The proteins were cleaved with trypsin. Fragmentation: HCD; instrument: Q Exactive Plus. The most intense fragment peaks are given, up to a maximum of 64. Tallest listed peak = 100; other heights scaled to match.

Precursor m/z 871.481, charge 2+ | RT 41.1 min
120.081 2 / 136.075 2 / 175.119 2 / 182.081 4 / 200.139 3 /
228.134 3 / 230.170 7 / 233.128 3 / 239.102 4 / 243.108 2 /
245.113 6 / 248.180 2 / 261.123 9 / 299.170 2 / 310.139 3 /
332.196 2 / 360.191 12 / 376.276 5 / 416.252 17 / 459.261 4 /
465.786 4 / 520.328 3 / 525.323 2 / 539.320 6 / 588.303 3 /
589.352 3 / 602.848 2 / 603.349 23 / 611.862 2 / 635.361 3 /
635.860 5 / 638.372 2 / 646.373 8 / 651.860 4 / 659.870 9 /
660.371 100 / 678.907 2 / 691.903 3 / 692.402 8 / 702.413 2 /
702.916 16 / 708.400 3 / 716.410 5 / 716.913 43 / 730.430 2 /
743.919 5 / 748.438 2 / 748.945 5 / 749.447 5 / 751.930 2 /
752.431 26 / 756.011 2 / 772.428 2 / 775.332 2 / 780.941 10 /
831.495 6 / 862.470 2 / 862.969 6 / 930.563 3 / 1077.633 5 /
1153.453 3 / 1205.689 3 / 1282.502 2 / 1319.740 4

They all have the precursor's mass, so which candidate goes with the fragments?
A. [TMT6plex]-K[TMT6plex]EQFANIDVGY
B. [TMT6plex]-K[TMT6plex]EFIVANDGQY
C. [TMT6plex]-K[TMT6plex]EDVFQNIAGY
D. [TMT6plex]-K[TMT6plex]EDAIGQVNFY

The answer is [TMT6plex]-K[TMT6plex]EDVFQNIAGY, option C.

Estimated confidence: 0.99
Identified fragments: 120.081 [imm F] | 136.075 [imm Y] | 182.081 [y1] | 200.139 [int NI-CO] | 228.134 [int NI] | 230.170 [cleaved tag] | 239.102 [y2] | 243.108 [int QN] | 299.170 [int NIA] | 310.139 [y3] | 539.320 [b5²⁺] | 603.349 [b6²⁺] | 651.860 [b7-NH3²⁺] | 660.371 [b7²⁺] | 708.400 [b8-NH3²⁺] | 716.913 [b8²⁺] | 743.919 [b9-NH3²⁺] | 752.431 [b9²⁺] | 772.428 [b10-NH3²⁺] | 780.941 [b10²⁺] | 831.495 [b3] | 862.470 [precursor-H2O²⁺] | 862.969 [precursor-NH3²⁺] | 930.563 [b4] | 1077.633 [b5] | 1205.689 [b6] | 1319.740 [b7]